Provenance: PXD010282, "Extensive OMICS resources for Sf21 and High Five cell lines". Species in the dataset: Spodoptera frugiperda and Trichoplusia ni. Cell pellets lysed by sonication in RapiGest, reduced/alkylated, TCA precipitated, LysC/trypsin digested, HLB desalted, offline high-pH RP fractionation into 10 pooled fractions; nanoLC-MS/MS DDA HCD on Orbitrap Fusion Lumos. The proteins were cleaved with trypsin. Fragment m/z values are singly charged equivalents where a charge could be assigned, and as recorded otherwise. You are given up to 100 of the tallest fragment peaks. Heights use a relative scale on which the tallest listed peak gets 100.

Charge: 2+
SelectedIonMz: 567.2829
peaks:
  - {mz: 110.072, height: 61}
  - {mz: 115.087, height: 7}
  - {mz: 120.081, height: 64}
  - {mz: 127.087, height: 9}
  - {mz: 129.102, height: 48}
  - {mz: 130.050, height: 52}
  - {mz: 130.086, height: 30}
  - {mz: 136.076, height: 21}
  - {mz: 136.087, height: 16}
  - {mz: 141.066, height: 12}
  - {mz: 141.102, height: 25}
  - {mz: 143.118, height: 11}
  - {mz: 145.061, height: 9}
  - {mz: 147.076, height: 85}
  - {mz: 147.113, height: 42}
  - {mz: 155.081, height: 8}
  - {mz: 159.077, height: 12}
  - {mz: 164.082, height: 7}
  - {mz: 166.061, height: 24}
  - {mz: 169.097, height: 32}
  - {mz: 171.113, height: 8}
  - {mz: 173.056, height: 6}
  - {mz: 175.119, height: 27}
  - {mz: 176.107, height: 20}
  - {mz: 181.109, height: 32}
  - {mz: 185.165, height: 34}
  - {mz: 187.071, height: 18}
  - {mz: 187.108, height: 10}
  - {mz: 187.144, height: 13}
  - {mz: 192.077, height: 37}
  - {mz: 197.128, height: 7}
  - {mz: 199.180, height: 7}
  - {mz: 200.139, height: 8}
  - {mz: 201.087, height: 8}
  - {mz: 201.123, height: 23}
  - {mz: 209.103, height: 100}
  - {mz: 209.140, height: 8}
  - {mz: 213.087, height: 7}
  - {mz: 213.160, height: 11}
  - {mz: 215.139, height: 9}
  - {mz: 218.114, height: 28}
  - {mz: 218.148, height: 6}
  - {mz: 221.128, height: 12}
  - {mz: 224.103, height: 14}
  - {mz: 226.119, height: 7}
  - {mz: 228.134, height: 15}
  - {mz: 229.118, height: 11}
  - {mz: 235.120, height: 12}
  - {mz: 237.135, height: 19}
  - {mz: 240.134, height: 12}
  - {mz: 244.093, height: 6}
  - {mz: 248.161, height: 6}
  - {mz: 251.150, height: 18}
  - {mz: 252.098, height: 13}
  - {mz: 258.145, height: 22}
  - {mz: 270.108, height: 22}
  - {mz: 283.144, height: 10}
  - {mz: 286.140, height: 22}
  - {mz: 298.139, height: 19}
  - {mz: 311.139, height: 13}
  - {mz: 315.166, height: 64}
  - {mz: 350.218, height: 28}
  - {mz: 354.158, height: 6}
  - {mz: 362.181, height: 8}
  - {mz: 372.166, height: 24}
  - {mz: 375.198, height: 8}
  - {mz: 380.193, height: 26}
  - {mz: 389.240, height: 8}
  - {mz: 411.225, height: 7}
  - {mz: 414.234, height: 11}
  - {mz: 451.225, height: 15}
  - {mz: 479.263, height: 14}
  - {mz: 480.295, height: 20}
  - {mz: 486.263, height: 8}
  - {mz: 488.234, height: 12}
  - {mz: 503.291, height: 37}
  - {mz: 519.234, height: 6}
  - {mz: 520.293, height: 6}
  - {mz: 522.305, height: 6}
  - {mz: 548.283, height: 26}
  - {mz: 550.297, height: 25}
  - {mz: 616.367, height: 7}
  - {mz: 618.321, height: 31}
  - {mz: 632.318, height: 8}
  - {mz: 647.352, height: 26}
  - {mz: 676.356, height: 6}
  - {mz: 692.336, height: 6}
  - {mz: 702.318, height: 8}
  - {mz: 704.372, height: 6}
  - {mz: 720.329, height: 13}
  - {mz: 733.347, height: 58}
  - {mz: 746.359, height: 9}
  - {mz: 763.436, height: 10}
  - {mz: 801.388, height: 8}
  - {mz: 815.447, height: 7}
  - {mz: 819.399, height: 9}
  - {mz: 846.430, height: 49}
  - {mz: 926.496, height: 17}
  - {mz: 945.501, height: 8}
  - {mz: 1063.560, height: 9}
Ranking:
  DGPAEIHVPAQ: 99%
Formula: C49H76N14O17; Calculated mass: 1132.5513 Da; Precursor mass error: -0.0 ppm; Cleavages seen: 6 of 10; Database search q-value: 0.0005; Neutral mass: 1132.551 Da; Order not shown by the fragments: D1-G2, A4-H7
Annotation: 110.072 = imm(H), 130.050 = y1-NH3, 145.061 = a2, 147.076 = y1, 173.056 = b2, 201.087 = y2-NH3, 218.114 = y2, 226.119 = internal-GPA, 252.098 = b3-H2O, 270.108 = b3, 298.139 = y3-NH3, 315.166 = y3, 350.218 = internal-IHV, 362.181 = internal-EIH-H2O, 380.193 = internal-EIH, 411.225 = internal-PAEI, 414.234 = y4, 479.263 = internal-EIHV, 548.283 = internal-PAEIH, 647.352 = y6-NH3, 692.336 = a7, 702.318 = b7-H2O, 720.329 = b7, 801.388 = b8-H2O, 819.399 = b8